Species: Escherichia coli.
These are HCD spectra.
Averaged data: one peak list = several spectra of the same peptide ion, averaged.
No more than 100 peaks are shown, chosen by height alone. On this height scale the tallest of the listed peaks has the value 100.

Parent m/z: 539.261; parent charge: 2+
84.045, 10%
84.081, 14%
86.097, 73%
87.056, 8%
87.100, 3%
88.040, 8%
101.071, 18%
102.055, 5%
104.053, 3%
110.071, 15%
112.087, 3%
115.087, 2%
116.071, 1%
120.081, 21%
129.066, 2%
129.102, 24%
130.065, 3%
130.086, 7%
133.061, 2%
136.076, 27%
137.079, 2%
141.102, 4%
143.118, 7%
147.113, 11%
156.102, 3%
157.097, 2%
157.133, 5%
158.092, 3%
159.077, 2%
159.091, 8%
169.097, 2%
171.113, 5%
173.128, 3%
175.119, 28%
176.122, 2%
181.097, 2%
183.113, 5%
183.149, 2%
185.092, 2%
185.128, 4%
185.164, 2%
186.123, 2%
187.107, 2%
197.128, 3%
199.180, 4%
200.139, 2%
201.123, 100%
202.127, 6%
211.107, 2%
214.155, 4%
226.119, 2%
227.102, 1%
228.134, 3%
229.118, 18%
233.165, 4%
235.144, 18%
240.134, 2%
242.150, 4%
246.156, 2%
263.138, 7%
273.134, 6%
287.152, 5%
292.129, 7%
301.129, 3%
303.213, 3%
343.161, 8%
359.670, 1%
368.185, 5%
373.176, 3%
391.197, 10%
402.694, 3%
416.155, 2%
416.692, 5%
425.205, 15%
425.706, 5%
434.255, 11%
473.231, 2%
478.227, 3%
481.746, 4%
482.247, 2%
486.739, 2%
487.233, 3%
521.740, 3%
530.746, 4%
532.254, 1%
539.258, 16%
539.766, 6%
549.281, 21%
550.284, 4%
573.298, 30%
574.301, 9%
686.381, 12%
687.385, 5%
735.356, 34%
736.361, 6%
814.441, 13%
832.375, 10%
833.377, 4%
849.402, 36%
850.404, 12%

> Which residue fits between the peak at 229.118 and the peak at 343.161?
It works out to 114.043, which fits asparagine (N) (residue mass 114.043).

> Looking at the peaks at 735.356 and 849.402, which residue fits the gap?
The observed gap, 114.046, agrees with the residue mass of asparagine (N), 114.043.

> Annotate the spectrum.
y1 +R 175.12 | y2 +K 303.21 | y3 +M 434.26 | y4 +D 549.28 | y5 +W 735.36 | y5(2+) 368.19 | y6 +N 849.40 | y6(2+) 425.21 | y7(2+) +I 481.75 | b2 +DI 229.12 | b3 +N 343.16 | y1-NH3 158.09 | y4-NH3 532.25 | y5-NH3(2+) 359.67 | y6-NH3 832.38 | y6-NH3(2+) 416.69 | y7-NH3(2+) 473.23 | b2-H2O 211.11 | a1 88.04 | a2 201.12 | parent-NH3(2+) 530.75 | parent(2+) 539.26 | IN-CO internal 200.14 | IN internal 228.13 | NW-CO internal 273.13 | NW internal 301.13 | NWD internal 416.16 | K-NH3 immonium 84.08 | L/I immonium 86.10 | N immonium 87.06 | M immonium 104.05 | R-NH3 immonium 112.09 | W immonium 159.09 | L/I immonium 13C 87.10 | y1 13C 176.12 | a2 13C 202.13 | y6(2+) 13C 425.71 | y7(2+) 13C 482.25 | parent(2+) 13C 539.77 | y4 13C 550.28 | y5 13C 736.36 | y6-NH3 13C 833.38 | y6 13C 850.40

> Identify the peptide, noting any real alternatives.
* DINWDMKR (confidence 0.99)